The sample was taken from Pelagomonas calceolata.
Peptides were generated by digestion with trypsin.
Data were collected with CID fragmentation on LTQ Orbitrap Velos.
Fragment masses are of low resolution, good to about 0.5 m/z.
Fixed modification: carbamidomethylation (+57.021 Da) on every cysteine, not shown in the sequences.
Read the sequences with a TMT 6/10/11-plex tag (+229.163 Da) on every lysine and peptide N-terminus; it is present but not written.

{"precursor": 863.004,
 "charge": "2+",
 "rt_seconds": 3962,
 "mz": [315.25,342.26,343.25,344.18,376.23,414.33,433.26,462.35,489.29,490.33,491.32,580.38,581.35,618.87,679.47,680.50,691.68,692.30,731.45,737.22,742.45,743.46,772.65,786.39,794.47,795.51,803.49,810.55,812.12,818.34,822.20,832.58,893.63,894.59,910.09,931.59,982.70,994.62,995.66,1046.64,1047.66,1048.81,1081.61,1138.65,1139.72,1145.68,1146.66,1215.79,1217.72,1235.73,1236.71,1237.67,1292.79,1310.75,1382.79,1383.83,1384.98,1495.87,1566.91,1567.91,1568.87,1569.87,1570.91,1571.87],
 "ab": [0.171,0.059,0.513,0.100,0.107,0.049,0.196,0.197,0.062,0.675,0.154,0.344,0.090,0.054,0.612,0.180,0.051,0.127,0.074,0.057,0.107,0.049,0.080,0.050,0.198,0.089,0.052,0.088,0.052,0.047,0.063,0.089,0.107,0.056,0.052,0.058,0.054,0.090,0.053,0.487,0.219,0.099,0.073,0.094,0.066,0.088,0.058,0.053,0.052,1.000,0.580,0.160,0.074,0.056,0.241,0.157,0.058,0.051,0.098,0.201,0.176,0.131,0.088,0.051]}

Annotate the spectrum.
376.23 = y1, 433.26 = y2, 580.38 = y3, 679.47 = y4, 794.47 = y5, 893.63 = y6, 994.62 = y7, 1081.61 = y8, 1138.65 = y9, 1235.73 = y10, 1382.79 = y11, 343.25 = b1, 490.33 = b2, 731.45 = b5, 832.58 = b6, 931.59 = b7, 1046.64 = b8, 1145.68 = b9, 1292.79 = b10, 1217.72 = y10-H2O, 315.25 = a1, 462.35 = a2, 491.32 = b2 isotope, 581.35 = y3 isotope, 680.50 = y4 isotope, 795.51 = y5 isotope, 894.59 = y6 isotope, 995.66 = y7 isotope, 1047.66 = b8 isotope, 1139.72 = y9 isotope, 1146.66 = b9 isotope, 1236.71 = y10 isotope, 1383.83 = y11 isotope

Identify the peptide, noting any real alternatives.
1. LFPGSTVDVFGK (0.99)

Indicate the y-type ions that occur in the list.
y1, y2, y3, y4, y5, y6, y7, y8, y9, y10 and y11.

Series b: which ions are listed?
b1, b2, b5, b6, b7, b8, b9 and b10.